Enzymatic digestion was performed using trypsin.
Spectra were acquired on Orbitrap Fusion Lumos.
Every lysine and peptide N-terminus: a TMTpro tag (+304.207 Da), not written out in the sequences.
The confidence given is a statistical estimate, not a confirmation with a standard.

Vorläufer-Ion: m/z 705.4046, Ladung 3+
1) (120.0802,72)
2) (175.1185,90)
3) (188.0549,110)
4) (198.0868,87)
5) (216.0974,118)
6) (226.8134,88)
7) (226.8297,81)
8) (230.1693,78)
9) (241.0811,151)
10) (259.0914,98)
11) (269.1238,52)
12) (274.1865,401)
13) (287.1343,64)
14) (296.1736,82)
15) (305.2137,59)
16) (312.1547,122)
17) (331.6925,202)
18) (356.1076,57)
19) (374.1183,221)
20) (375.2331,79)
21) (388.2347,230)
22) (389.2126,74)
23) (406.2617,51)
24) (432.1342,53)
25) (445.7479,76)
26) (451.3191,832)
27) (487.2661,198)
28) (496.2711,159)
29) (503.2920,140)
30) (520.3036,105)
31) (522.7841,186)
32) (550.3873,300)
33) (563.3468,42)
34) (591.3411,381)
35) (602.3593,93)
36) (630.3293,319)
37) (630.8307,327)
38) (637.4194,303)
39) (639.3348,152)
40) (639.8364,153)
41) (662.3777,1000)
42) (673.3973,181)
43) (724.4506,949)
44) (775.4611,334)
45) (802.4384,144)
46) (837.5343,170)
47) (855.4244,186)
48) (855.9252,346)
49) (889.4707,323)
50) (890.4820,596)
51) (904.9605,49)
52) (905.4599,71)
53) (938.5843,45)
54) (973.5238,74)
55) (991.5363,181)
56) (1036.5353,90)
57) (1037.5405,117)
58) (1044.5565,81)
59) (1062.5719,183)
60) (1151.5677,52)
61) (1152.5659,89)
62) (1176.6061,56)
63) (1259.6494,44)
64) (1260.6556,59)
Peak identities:
198.0868  NT-H2O internal
216.0974  NT internal
269.1238  TAN-H2O internal
287.1343  TAN internal
305.2137  cleaved tag
406.2617  b1
451.3191  y1
520.3036  b2
550.3873  y2
563.3468  a3
591.3411  b3
637.4194  y3
662.3777  b4
724.4506  y4
775.4611  b5
837.5343  y5
890.4820  b6
938.5843  y6
973.5238  b7-H2O
991.5363  b7
1044.5565  b8-H2O
1062.5719  b8
1176.6061  b9
1259.6494  b10-H2O
1260.6556  b10-H2O M+1
Best candidate: TNAALDTANTISSVK
Probability correct: 99%
Next best: none
Elemental formula: C78[13C]14H158N20[15N]4O31; Calculated monoisotopic mass: 2113.1876 Da; Mass error: +2.1 ppm; Matched intensity: 52%; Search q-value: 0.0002